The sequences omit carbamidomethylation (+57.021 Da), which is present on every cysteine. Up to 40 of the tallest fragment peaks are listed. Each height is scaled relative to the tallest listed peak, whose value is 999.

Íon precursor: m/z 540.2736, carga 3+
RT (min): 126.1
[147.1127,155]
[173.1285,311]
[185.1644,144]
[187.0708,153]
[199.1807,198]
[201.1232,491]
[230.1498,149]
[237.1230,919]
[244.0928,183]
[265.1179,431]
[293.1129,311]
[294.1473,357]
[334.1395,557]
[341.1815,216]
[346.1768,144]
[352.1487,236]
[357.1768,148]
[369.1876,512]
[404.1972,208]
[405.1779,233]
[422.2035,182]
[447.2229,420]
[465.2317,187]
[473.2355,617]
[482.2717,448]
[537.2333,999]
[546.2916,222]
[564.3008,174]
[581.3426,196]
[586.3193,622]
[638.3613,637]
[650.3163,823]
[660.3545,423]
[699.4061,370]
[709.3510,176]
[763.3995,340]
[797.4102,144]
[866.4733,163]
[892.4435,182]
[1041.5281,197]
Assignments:
ion	m/z
y1	147.1127
internal SI-CO	173.1285
internal SI	201.1232
y2-CH4SO	230.1498
a2	237.1230
internal DQ	244.0928
b2	265.1179
internal YE	293.1129
y2	294.1473
b3-H2O	334.1395
b3	352.1487
internal IDQ	357.1768
y3-H2O	404.1972
y3-NH3	405.1779
y3	422.2035
b4-H2O	447.2229
b4	465.2317
y4-CH4SO	473.2355
y4	537.2333
b5-H2O	546.2916
b5	564.3008
y5-CH4SO	586.3193
y5	650.3163
y6-CH4SO	699.4061
b6-H2O	709.3510
y6	763.3995
y7	892.4435
Candidate: TYSIVYELIDQM[Oxidation]K, 0.99
Modifications: oxidation on M12 | Calculated monoisotopic mass: 1617.7960 Da | Bond coverage: 11 of 12 | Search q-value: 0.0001 | Protein's organism: Bdellovibrio bacteriovorus

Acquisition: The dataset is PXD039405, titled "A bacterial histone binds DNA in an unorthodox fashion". Sample conditions: organism: Bdellovibrio bacteriovorus; material: cells; extract: whole cell extract; method: Q Exactive, HCD, 120 min gradient. The protease used was trypsin. The experiment used HCD for fragmentation.